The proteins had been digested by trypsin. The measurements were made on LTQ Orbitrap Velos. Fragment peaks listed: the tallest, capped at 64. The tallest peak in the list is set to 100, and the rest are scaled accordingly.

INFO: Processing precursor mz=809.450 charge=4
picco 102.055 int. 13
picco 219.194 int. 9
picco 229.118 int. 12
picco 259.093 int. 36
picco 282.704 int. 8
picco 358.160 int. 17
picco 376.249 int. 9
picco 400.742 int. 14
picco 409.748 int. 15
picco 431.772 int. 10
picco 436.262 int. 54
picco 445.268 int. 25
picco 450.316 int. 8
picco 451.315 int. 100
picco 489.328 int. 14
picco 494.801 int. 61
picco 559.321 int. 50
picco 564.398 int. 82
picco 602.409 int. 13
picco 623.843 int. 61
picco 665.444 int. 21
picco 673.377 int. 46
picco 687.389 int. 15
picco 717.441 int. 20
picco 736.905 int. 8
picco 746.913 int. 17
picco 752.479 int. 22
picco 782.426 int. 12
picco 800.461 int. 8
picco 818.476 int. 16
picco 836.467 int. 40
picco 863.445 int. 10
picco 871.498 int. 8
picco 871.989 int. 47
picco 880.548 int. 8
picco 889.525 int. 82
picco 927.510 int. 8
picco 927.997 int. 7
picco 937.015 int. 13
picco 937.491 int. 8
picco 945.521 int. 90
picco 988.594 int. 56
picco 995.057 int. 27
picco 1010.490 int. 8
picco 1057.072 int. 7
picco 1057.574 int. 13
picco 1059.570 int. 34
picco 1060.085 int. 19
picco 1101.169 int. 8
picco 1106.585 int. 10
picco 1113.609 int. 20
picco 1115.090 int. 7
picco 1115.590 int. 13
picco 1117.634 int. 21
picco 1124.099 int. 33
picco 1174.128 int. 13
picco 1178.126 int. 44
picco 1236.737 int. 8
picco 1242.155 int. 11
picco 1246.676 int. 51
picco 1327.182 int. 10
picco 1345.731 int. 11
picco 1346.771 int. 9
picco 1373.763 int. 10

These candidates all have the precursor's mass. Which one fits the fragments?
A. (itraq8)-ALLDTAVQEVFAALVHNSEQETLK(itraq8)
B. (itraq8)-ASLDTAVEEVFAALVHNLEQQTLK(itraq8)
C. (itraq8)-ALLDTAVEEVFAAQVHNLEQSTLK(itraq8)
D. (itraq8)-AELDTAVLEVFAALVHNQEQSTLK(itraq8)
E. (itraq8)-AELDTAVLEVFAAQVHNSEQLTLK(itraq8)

Final answer: C, (itraq8)-ALLDTAVEEVFAAQVHNLEQSTLK(itraq8). Looking at matched b and y ions, we get 12 for A, 5 for B, 27 for C, 18 for D and 16 for E.

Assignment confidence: 99%
What each peak is: y1+ 451.32 | y2+ 564.40 | y2++ 282.70 | y3+ 665.44 | y4+ 752.48 | y5+ 880.55 | y9+ 1373.76 | y9++ 687.39 | y12++ 836.47 | y13++ 871.99 | y14++ 945.52 | y15++ 995.06 | y16++ 1059.57 | y17++ 1124.10 | b1+ 376.25 | b2+ 489.33 | b3+ 602.41 | b4+ 717.44 | b6+ 889.53 | b7+ 988.59 | b8+ 1117.63 | b9+ 1246.68 | b10+ 1345.73 | b17++ 1057.07 | b18++ 1113.61 | b19++ 1178.13 | b20++ 1242.16 | y5-H2O++ 431.77 | y14-NH3++ 937.02 | y17-H2O++ 1115.09 | y17-NH3++ 1115.59 | b22-H2O++ 1327.18 | int. LD 229.12 | int. EE 259.09 | int. VEE 358.16 | immonium E 102.06 | b17++ 13C 1057.57